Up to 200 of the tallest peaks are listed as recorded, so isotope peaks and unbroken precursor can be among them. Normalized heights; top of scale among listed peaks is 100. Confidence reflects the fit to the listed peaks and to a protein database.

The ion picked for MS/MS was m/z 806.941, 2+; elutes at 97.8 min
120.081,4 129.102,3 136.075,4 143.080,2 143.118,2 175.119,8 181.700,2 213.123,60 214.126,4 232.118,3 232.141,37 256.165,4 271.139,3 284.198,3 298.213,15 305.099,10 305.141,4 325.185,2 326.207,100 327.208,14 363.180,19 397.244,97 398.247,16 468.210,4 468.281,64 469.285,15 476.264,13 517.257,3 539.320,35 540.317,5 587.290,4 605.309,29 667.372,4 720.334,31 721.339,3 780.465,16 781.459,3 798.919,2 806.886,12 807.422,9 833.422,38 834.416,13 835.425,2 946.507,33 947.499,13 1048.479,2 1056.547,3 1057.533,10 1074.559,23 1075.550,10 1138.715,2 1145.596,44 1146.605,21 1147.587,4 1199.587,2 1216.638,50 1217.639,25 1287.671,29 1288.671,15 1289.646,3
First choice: (ac)-AVLAAAQLLDELMGR
Reliability: almost certain
Modified residues: acetylation on the N-terminus
Chemical formula: C70H121N19O22S
Monoisotopic mass: 1611.8654 Da
Matched intensity: 88%
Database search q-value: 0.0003
From protein: Luc7-like protein 3 (PSYICH_LOCUS13888, A0A9P0GKD6)
Location: 2-16
Labelled peaks: b3 at 326.207, b4 at 397.244, b5 at 468.281, b2 at 213.123, y11 at 1216.638, y10 at 1145.596, y7 at 833.422, y2 at 232.141, b6 at 539.320, y8 at 946.507, y6 at 720.334, y12 at 1287.671, y5 at 605.309, y11+i at 1217.639, y9 at 1074.559, y10+i at 1146.605, y3 at 363.180, b4+i at 398.247, b8 at 780.465, y12+i at 1288.671, a3 at 298.213, b5+i at 469.285, b3+i at 327.208, y4 at 476.264, y9-NH3 at 1057.533, y1 at 175.119, b7 at 667.372, int. LAA at 256.165, b2+i at 214.126, y5-H2O at 587.290, int. AAQ at 271.139, int. VLA at 284.198, y6+i at 721.339, y9-H2O at 1056.547, int. AA at 143.080

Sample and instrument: In terms of species, the sample is from Psylliodes chrysocephalus. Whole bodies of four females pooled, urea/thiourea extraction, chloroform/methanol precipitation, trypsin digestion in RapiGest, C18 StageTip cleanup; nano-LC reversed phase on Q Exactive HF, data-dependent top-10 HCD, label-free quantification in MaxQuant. Recorded for this sample: material: whole body, adult females (pool of 4). Protease for the digest: trypsin. Fragmentation by HCD.